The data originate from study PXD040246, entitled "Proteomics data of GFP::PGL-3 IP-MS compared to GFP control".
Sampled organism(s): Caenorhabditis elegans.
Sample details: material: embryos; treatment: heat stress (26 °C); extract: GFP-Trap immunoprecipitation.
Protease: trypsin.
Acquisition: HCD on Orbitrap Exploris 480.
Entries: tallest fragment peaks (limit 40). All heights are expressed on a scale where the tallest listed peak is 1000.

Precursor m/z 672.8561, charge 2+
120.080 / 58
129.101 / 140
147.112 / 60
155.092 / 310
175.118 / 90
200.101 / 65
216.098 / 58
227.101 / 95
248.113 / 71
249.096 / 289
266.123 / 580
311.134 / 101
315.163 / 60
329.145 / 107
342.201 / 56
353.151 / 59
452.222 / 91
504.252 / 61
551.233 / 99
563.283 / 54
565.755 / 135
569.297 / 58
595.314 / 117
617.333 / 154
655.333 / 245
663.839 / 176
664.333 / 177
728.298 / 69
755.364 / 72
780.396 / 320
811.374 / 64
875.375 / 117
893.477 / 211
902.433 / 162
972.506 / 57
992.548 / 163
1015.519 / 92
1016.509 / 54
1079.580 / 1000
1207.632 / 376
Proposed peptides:
- HQSVIYLTNNR | confident, 99%
Modified residues: none; Calculated monoisotopic mass: 1343.6946 Da; Precursor mass error: +2.3 ppm; Share of listed intensity explained: 64%; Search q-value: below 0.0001; Source protein: Ku domain-containing protein (cku-70, Q9U2D2); Position in protein: 146-156; Species: Caenorhabditis elegans; Observed mass: 1343.698 Da; Order not shown by the fragments: T8-N10
Interpreted peaks: 175.118 (y1), 216.098 (internal QS), 248.113 (b2-H2O), 249.096 (b2-NH3), 266.123 (b2), 315.163 (internal QSV), 353.151 (b3), 452.222 (b4), 504.252 (y4), 595.314 (y10-H2O 2+), 617.333 (y5), 663.839 (prec-H2O 2+), 664.333 (prec-NH3 2+), 780.396 (y6), 893.477 (y7), 992.548 (y8), 1079.580 (y9), 1207.632 (y10)